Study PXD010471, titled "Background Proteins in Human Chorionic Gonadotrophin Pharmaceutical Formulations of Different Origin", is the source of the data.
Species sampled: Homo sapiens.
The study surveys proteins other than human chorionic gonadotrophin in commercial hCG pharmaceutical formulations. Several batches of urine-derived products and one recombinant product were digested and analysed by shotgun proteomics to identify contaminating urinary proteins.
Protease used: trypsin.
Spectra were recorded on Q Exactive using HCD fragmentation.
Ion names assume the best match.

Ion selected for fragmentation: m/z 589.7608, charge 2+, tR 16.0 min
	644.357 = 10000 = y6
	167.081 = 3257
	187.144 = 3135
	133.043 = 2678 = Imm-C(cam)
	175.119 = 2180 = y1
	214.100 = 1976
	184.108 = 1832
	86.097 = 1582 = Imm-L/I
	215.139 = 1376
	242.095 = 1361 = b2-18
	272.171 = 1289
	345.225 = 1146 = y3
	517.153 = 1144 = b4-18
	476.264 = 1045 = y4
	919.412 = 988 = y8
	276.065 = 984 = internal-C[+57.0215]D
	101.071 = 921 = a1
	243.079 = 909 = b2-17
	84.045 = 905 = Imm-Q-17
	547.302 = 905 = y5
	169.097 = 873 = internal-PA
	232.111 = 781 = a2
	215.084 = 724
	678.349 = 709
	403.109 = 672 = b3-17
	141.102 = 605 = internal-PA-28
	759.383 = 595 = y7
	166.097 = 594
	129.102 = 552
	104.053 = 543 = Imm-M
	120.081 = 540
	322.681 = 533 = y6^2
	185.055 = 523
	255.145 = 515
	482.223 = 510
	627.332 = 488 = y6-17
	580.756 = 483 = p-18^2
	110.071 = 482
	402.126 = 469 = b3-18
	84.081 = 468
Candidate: QMC[+57.0215]DPAMGLR - confident, 99%
Modifications: carbamidomethylation on C3
Molecular formula: C46H79N15O15S3
Theoretical neutral mass: 1177.5042 Da
Protein match: Tumor necrosis factor receptor superfamily member 14 (TNFRSF14, Q92956)